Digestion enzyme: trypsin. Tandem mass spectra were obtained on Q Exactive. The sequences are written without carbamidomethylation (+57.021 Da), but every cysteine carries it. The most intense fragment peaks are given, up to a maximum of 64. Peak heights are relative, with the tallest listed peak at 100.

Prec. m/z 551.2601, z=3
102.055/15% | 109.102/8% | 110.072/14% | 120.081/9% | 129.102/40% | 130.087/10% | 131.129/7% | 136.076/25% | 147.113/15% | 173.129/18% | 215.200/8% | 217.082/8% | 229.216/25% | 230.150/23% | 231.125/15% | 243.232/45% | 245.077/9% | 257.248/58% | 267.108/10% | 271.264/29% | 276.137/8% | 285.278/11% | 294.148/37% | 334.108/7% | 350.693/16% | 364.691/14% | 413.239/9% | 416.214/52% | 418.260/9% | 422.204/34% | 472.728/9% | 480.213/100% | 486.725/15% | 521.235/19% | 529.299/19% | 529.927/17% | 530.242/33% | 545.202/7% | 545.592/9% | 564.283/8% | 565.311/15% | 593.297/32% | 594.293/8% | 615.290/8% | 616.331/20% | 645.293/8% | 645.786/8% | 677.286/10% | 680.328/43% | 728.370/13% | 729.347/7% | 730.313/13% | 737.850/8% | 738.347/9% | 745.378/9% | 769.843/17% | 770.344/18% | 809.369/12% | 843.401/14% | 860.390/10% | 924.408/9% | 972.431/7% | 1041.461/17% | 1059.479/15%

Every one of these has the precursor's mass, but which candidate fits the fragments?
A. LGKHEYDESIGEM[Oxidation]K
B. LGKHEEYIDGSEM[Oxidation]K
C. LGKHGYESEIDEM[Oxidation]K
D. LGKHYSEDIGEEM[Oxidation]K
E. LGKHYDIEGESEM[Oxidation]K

Which one? A, LGKHEYDESIGEM[Oxidation]K. Matched fragment ions of the b and y series: 18 for A, 6 for B, 5 for C, 5 for D and 5 for E.

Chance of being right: 0.99
Peak assignments: Imm-E = 102.06, Imm-H = 110.07, y1-H2O = 129.10, y1-NH3 = 130.09, Imm-Y = 136.08, y1 = 147.11, int. ES = 217.08, y2-CH4SO = 230.15, int. DE = 245.08, int. HE = 267.11, y2-H2O = 276.14, y2 = 294.15, int. GEM[Oxidation] = 334.11, b6(2+) = 364.69, y4-CH4SO = 416.21, b4-H2O = 418.26, b7(2+) = 422.20, y4 = 480.21, b8(2+) = 486.73, b9-H2O(2+) = 521.24, y5-CH4SO = 529.30, parent-CH4SO(3+) = 529.93, b9(2+) = 530.24, int. HEYD = 545.20, b5 = 565.31, y5 = 593.30, b11(2+) = 615.29, y6-CH4SO = 616.33, y11(2+) = 677.29, y6 = 680.33, b6 = 728.37, y13-CH4SO(2+) = 737.85, y13-CH4SO(2+)+i = 738.35, y7-CH4SO = 745.38, y13(2+) = 769.84, y13(2+)+i = 770.34, y7 = 809.37, b7 = 843.40, y8 = 924.41, b9-H2O = 1041.46, b9 = 1059.48